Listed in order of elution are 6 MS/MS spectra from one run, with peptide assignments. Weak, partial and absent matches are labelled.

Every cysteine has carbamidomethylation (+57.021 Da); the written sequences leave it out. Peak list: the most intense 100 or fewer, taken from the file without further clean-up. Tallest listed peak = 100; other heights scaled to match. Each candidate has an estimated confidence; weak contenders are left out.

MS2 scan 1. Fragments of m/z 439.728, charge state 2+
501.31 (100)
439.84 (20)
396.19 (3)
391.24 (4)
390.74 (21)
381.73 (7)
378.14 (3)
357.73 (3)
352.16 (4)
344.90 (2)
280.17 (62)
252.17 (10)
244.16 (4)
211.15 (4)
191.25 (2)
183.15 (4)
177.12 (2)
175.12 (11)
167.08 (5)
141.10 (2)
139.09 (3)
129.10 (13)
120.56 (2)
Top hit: not identified
Observed mass: 877.441 Da

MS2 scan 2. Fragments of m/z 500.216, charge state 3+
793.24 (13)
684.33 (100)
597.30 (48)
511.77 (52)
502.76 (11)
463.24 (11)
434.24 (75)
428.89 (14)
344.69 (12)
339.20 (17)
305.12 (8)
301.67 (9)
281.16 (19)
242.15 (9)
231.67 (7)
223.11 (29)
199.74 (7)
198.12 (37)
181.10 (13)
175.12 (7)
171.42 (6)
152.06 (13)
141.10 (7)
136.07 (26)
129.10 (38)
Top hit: not identified
Observed mass: 1497.626 Da

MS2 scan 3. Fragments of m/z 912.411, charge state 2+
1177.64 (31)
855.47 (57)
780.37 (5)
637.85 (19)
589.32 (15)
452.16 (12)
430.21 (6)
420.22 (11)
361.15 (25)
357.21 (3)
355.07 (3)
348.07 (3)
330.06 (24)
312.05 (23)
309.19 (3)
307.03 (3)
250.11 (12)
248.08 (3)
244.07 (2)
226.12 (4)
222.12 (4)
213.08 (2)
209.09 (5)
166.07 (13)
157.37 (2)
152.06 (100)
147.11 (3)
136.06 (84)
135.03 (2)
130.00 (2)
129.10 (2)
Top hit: (-17.03)-QPCT(+79.97)PPPQPQQQQVK
Reliability: fairly confident
Monoisotopic mass: 1822.8073 Da
Share of listed intensity explained: 33%
Cleavages seen: 5 of 14
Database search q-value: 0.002
Observed mass: 1822.807 Da
Annotated peaks: 855.47: y7 | 1177.64: y10 | 637.85: y11++ | 589.32: y10++ | 452.16: b4-H3PO4 | 420.22: internal-PPPQ | 209.09: b2 | 357.21: y3-NH3 | 147.11: y1 | 129.10: y1-H2O

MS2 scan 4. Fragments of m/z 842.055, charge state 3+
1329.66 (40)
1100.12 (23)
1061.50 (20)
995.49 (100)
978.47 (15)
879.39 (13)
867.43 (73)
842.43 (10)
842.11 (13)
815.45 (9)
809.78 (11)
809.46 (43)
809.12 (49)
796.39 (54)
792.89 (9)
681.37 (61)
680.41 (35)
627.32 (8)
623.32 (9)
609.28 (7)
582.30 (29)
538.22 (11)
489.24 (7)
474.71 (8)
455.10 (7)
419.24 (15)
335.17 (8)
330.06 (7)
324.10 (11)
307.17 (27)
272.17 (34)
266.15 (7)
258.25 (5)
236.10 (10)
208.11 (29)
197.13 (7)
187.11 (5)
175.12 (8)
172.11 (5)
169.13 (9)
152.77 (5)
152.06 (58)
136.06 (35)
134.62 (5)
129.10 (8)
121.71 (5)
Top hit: LDDGHLNNSLSS(+79.97)PVQADVYFPR
Reliability: doubtful
Other possibilities: LDDGHLNNS(+79.97)LSSPVQADVYFPR, doubtful; LDDGHLNNSLS(+79.97)SPVQADVYFPR, doubtful
The peaks do not settle the modification site.
Observed mass: 2523.143 Da
Annotated peaks, assuming the first: 995.49: y8 | 867.43: y7 | 681.37: y5 | 796.39: y6 | 272.17: y2 | 582.30: y4 | 1061.50: b10-H2O | 978.47: y8-NH3 | 419.24: y3 | 879.39: b8 | 538.22: b5 | 169.13: internal-PV-CO | 474.71: b9-H2O++ | 175.12: y1 | 197.13: internal-PV | 489.24: y8-H2O++

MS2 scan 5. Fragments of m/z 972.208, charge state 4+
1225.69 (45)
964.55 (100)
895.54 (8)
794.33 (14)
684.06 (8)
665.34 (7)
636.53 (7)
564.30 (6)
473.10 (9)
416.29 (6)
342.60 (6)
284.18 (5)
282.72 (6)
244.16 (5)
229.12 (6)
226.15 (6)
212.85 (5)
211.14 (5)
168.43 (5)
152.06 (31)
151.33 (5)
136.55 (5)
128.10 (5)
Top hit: no confident match
Observed mass: 3884.803 Da

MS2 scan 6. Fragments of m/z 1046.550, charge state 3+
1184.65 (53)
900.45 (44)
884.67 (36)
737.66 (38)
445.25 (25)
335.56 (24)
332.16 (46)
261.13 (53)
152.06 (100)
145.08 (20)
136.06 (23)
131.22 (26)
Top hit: M(+15.99)LAPVCLVENNNEQLLVNQQAIQILEK
Reliability: tentative
Observed mass: 3136.628 Da
Annotated peaks: 1184.65: y10 | 261.13: b2 | 332.16: b3 | 900.45: b8

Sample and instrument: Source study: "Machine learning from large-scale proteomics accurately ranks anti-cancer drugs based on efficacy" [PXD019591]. Sample from Homo sapiens. Recorded for this sample: material: cancer cell line. Proteins were cut into peptides with trypsin. Acquisition instrument: Q Exactive Plus.